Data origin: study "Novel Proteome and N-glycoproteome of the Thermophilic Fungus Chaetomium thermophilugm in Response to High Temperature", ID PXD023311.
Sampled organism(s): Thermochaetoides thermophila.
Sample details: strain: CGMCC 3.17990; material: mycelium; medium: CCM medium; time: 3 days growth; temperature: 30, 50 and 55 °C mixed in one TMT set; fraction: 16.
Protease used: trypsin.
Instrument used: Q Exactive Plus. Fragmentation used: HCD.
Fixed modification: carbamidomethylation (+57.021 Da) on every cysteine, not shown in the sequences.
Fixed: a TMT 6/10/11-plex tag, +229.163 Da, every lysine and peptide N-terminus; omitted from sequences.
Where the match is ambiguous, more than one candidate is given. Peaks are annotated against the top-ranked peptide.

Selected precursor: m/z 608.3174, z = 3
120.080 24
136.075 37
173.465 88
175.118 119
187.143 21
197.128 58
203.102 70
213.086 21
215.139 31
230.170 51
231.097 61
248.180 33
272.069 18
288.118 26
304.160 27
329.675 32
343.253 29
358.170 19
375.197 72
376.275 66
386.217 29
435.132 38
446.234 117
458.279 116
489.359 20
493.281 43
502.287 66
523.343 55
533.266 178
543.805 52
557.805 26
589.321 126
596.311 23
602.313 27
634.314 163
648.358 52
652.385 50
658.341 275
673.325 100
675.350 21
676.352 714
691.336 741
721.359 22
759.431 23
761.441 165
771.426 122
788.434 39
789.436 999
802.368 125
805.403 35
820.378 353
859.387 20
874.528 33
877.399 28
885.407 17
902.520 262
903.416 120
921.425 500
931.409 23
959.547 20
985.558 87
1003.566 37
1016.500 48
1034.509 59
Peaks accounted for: y1 +R = 175.12, y2 +E = 304.16, y3 +A = 375.20, y4 +A = 446.23, y5 +S = 533.27, y6 +T = 634.31, y7 +G = 691.34, y8 +E = 820.38, y9 +T = 921.43, y10 +L = 1034.51, b1 +I = 343.25, b2 +D = 458.28, b3 +M = 589.32, b4 +S = 676.35, b5 +L = 789.44, b6 +L = 902.52, b7 +T = 1003.57, y3-NH3 = 358.17, y7-H2O = 673.33, y8-H2O = 802.37, y9-H2O = 903.42, y10-H2O = 1016.50, b4-H2O = 658.34, b5-H2O = 771.43, b7-H2O = 985.56, a4 = 648.36, a5 = 761.44, a6 = 874.53, p-H2O³⁺ = 602.31, internal LT-CO = 187.14, internal LT-H2O = 197.13, internal TE-CO = 203.10, internal TE-H2O = 213.09, internal LT = 215.14, internal TE = 231.10, internal TEG = 288.12, intact tag = 230.17
Top candidate: IDMSLLTEGTSAAER
Est. probability: 99%
Other candidates: none found
Formula: C73[13C]4H132N19[15N]O28S
Theoretical neutral mass: 1821.9345 Da
Precursor mass error: -2.3 ppm
From protein: DNA replication licensing factor MCM4 (CTHT_0057150, G0SCG6)
Protein's organism: Chaetomium thermophilum
Neutral mass: 1821.930 Da